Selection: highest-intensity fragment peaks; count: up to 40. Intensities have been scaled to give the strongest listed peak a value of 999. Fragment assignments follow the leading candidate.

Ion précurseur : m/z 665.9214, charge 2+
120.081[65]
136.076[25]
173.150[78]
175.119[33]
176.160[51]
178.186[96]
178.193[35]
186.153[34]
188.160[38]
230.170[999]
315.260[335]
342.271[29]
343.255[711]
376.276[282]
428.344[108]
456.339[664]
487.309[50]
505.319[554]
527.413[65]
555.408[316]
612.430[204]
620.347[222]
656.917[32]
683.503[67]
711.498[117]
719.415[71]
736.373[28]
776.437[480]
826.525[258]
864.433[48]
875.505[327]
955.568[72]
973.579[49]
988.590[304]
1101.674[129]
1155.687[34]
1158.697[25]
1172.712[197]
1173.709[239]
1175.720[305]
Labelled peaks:
376.276: y1 +K[+229.1629]
505.319: y2 +E
620.347: y3 +D
719.415: y4 +V
776.437: y5 +G
875.505: y6 +V
988.590: y7 +L
343.255: b1 +[+229.1629]-L
456.339: b2 +L
555.408: b3 +V
612.430: b4 +G
711.498: b5 +V
826.525: b6 +D
955.568: b7 +E
487.309: y2-H2O
315.260: a1
428.344: a2
527.413: a3
683.503: a5
656.917: p-H2O 2+
230.170: intact tag
Plausible peptides: {"[+229.1629]-LLVGVDEK[+229.1629]": "99%"}
Chemical formula: C55[13C]8H109N11[15N]2O17; Calculated monoisotopic mass: 1329.8273 Da; Explained intensity: 80%; From protein: ATP-citrate synthase (ACLY, P53396); Order not shown by the fragments: none

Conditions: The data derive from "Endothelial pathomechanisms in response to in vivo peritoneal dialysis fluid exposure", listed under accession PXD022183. Species of origin: Homo sapiens. The digest was prepared with trypsin. Measured on Q Exactive (HCD).